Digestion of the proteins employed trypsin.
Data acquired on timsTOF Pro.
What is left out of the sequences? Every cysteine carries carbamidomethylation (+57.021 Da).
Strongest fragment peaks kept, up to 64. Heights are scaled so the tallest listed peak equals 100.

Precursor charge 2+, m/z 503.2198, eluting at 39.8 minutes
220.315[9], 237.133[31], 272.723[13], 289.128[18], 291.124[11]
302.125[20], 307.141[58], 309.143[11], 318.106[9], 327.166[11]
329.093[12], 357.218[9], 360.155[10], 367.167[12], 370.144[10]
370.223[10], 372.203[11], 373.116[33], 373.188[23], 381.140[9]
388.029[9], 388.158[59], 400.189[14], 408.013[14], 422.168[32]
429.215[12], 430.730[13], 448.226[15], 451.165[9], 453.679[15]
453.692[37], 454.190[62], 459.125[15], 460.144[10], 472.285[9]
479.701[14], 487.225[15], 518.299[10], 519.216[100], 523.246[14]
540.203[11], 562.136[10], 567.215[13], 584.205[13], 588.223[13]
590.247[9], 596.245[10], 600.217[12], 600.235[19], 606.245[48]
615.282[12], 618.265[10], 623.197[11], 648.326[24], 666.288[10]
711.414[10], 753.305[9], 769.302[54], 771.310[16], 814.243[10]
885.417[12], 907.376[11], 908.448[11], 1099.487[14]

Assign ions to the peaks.
b2 237.133, y2-H2O 289.128, y2 307.141, a3 372.203, int(PDC) 373.116, int(HYS) 388.158, b3 400.189, y3 422.168, y7 2+ 453.692, int(SPDC) 460.144, b4 487.225, y4 519.216, y5 606.245, y6 769.302

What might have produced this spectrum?
VHYSPDCK
Certainty: very high
Alternatives: -

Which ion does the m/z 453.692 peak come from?
The ion y7 2+ accounts for m/z 453.692: the last 7 residues (HYSPDCK), charge 2+.

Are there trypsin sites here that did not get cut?
There are none.

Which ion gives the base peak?
m/z: 519.216 | Ion: y4 | Description: the last 4 residues (PDCK), charge 1+